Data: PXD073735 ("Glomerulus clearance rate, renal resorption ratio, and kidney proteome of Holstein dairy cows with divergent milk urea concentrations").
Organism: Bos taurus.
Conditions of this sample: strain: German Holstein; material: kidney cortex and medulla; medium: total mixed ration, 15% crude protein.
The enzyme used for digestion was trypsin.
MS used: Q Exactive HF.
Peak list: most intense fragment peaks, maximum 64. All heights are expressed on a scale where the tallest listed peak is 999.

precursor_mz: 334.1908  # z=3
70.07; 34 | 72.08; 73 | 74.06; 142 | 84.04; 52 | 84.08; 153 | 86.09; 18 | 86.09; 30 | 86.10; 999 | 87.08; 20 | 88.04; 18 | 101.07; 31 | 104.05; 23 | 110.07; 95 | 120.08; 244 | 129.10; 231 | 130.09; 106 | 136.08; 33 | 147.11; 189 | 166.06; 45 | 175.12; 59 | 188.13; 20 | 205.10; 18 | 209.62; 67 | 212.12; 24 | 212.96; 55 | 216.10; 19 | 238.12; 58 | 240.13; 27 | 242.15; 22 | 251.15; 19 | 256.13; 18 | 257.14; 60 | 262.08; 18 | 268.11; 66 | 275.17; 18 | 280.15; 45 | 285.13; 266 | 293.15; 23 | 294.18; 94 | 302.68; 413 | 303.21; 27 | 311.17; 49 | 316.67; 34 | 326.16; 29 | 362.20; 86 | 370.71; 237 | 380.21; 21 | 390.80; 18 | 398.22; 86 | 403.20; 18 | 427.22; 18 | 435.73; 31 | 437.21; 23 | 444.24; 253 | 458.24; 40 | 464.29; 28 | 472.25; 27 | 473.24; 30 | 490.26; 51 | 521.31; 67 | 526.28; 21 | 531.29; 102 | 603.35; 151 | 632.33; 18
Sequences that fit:
- LFHLQSQK, probability 99%
Modifications: none
Calculated monoisotopic mass: 999.5502 Da
Mass error: +0.4 ppm
Matched intensity: 67%
Bonds covered: 7 of 7
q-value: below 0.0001
Precursor neutral mass: 999.551 Da
Stretches of unproven order: none
Matched peaks: [(86.10, "imm(L/I)"), (285.13, "int. FH"), (444.24, "y7++"), (120.08, "imm(F)"), (370.71, "y6++"), (129.10, "y1-H2O"), (147.11, "y1"), (84.08, "imm(K-NH3)"), (603.35, "y5"), (74.06, "y1++"), (130.09, "y1-NH3"), (110.07, "imm(H)"), (362.20, "y3"), (398.22, "b3"), (257.14, "int. FH-CO"), (84.04, "imm(Q-NH3)"), (490.26, "y4"), (101.07, "imm(Q)"), (435.73, "y7-NH3++"), (473.24, "y4-NH3"), (472.25, "y4-H2O"), (242.15, "int. LQ"), (526.28, "int. FHLQ"), (380.21, "b3-H2O"), (216.10, "int. QS"), (251.15, "int. HL"), (275.17, "y2")]